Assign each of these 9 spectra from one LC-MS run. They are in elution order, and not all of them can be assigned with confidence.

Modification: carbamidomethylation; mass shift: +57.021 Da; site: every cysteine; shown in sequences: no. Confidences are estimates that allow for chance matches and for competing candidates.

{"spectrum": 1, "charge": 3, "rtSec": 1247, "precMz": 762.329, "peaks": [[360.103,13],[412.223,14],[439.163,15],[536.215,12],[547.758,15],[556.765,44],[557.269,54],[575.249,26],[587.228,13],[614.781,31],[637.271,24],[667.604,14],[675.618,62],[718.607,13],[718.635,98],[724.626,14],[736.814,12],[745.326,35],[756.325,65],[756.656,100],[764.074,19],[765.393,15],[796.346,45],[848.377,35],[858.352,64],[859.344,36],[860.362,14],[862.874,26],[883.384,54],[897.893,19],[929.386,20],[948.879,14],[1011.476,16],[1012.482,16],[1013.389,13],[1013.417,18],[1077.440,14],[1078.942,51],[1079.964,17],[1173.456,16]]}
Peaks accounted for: 796.346 y7+, 1077.440 y20++, 718.635 y20+++, 412.223 b4+, 858.352 b8+, 929.386 b9+, 1173.456 b11+, 587.228 b11++
Putative peptide: KPADEDSDAEDNKAPHADDEL selected as M+3
Match probability: 0.80
Alternative assignments: KPADEDSDAEDN(+0.98)KAPHADDEL selected as M+2 (0.05)
The extra dalton could be deamidation or an isotope peak.

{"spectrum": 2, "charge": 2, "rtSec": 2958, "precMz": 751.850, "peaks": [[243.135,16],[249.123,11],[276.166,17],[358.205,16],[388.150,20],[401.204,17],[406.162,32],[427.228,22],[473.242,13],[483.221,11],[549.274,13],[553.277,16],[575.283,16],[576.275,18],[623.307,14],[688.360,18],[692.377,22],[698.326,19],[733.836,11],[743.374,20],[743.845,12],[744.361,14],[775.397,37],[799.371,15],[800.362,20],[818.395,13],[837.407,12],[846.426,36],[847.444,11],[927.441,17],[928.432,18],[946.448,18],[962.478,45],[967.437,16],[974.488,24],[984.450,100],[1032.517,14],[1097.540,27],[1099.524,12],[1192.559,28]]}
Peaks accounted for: 276.166 y2+, 553.277 y4+, 799.371 y6+, 927.441 y7+, 984.450 y8+, 1097.540 y9+, 549.274 y9++, 406.162 b3+, 576.275 b5+, 698.326 y5-H2O+, 967.437 y8-NH3+, 388.150 b3-H2O+, 249.123 a2+
Putative peptide: EFELGQT(-18.01)YYNTR
Match probability: 0.35
Alternative assignments: EFELGQTYYNT(-18.01)R (0.15); something else (0.50)
These differ only in where the modification sits.

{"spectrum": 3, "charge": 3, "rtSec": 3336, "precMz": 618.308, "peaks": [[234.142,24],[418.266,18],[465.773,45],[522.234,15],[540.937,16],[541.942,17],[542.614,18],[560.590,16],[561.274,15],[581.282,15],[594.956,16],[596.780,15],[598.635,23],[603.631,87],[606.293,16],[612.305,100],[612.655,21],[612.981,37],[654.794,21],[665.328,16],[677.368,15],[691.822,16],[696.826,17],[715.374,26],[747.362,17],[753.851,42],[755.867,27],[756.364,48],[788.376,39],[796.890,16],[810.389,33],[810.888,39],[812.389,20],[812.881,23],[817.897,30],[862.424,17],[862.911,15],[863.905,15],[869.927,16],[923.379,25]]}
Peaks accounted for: 234.142 y2+, 418.266 y4+, 465.773 y8++, 755.867 y13++, 812.389 y14++, 541.942 y14+++, 862.911 y15++, 923.379 b9+, 596.780 b11++, 753.851 b14++, 810.389 b15++, 747.362 y13-NH3++, 612.305 precursor-H2O+++, 756.364 y13++ isotope, 810.888 b15++ isotope
Putative peptide: AGTLGQLEDLRDQALSK plus a calcium ion in place of two protons (+37.947 Da), site not determined
Match probability: 0.90

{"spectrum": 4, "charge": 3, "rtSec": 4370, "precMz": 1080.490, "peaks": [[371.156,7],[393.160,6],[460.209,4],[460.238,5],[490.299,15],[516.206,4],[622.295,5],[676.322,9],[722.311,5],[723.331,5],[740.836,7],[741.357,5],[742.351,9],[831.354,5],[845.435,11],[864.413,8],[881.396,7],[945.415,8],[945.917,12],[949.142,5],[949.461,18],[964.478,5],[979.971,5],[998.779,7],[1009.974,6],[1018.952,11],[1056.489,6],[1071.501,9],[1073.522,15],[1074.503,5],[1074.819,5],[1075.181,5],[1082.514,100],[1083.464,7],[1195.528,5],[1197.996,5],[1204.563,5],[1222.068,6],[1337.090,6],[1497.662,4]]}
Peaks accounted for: 490.299 y4+, 845.435 y7+, 1073.522 y9+, 1204.563 y10+, 676.322 y11++, 740.836 y12++, 1083.464 b9+, 1197.996 b20++, 1056.489 y9-NH3+, 1074.503 precursor-H2O+++, 1074.819 precursor-NH3+++, 393.160 internal FMN
Putative peptide: (+27.99)-FVSSYEDARTEEAFVEFMNNPEEQSKK
Match probability: 0.15
Alternative assignments: FVSS(+27.99)YEDARTEEAFVEFMNNPEEQSKK (0.10); FVS(+27.99)SYEDARTEEAFVEFMNNPEEQSKK (0.10); something else (0.65)
These differ only in where the modification sits.

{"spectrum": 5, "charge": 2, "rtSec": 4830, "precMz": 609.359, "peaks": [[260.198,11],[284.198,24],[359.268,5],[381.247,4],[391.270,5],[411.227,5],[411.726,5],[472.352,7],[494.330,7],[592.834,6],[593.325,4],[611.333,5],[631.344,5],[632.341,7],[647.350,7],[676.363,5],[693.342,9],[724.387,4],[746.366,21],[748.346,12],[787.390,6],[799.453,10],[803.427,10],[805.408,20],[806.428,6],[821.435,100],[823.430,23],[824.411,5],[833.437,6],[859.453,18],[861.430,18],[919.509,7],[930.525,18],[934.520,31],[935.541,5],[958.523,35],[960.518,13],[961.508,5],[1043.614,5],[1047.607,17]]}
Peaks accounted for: 260.198 y2+, 359.268 y3+, 472.352 y4+, 724.387 y6+, 821.435 y7+, 411.227 y7++, 934.520 y8+, 1047.607 y9+, 284.198 b3+, 494.330 b5+, 631.344 b6+, 746.366 b7+, 859.453 b8+, 958.523 b9+, 803.427 y7-H2O+, 930.525 a9+
Putative peptide: GLLLPDDLVLK and a sodium ion in place of a proton (+21.982 Da), position not fixed by the fragments
Match probability: 0.90

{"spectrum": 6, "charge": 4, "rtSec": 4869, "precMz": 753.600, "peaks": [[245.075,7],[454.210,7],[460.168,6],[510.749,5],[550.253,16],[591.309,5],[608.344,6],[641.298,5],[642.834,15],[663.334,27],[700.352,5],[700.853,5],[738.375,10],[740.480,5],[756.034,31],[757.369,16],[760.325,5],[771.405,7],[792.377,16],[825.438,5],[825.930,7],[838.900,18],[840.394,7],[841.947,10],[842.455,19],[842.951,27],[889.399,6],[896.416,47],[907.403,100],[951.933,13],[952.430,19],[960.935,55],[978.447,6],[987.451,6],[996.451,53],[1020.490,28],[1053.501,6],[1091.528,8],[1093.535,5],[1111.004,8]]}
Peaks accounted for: 608.344 y5+, 771.405 y6+, 642.834 y10++, 700.352 y11++, 757.369 y12++, 838.900 y13++, 896.416 y14++, 960.935 y15++, 996.451 y16++, 550.253 b4+, 663.334 b5+, 792.377 b6+, 907.403 b7+, 454.210 b7++, 1020.490 b8+, 510.749 b8++, 1091.528 b9+, 591.309 y5-NH3+, 951.933 y15-H2O++, 952.430 y15-NH3++, 987.451 y16-H2O++, 889.399 b7-H2O+, 245.075 internal ED, 700.853 y11++ isotope
Putative peptide: KED(+14.02)YLEDIAEDYNDIRDEYYANLK
Match probability: 0.50
Alternative assignments: KE(+14.02)DYLEDIAEDYNDIRDEYYANLK (0.30); K(+14.02)EDYLEDIAEDYNDIRDEYYANLK (0.10)
These differ only in where the modification sits.

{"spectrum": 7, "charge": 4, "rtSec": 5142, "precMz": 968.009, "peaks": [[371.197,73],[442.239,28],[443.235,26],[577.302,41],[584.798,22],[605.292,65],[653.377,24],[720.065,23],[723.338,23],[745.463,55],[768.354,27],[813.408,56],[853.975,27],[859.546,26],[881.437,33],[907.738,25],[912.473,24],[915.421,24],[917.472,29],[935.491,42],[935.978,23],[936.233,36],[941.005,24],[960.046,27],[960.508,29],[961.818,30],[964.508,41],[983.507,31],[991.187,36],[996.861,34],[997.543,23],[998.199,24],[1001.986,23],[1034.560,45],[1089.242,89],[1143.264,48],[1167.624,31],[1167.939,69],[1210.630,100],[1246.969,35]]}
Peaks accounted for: none made
Putative peptide: unknown

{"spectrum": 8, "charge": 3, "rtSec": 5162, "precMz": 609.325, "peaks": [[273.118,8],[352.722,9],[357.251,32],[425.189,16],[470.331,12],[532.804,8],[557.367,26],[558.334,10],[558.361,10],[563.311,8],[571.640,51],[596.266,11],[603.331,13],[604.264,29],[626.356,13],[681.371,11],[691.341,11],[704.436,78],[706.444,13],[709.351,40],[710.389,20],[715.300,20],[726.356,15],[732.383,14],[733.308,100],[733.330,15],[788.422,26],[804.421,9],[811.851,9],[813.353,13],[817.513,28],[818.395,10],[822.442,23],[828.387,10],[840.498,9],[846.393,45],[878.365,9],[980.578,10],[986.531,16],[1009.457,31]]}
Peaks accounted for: 357.251 y3+, 470.331 y4+, 557.367 y5+, 704.436 y6+, 352.722 y6++, 817.513 y7+, 980.578 y8+, 788.422 y13++, 604.264 b5+, 733.308 b6+, 846.393 b7+, 1009.457 b8+, 715.300 b6-H2O+, 828.387 b7-H2O+, 726.356 b12-H2O++, 818.395 a7+, 603.331 precursor-H2O+++
Putative peptide: IHSLEEIYLFSLPIK and an aluminium ion in place of three protons (+23.958 Da), position not fixed by the fragments
Match probability: 0.90

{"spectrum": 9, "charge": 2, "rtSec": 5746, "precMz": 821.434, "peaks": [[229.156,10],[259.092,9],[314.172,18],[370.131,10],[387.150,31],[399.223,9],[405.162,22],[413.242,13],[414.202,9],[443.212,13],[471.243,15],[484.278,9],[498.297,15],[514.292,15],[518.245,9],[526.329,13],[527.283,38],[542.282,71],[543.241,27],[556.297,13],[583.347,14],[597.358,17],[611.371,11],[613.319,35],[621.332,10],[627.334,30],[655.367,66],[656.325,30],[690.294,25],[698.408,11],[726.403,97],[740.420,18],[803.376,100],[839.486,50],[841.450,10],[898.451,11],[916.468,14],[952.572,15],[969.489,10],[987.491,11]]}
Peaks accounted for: none made
Putative peptide: not identified

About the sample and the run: Sample from Adineta vaga. Sample details: material: whole animal soluble protein extract. Peptides were produced with trypsin as the protease. Mass spectrometer: timsTOF Pro.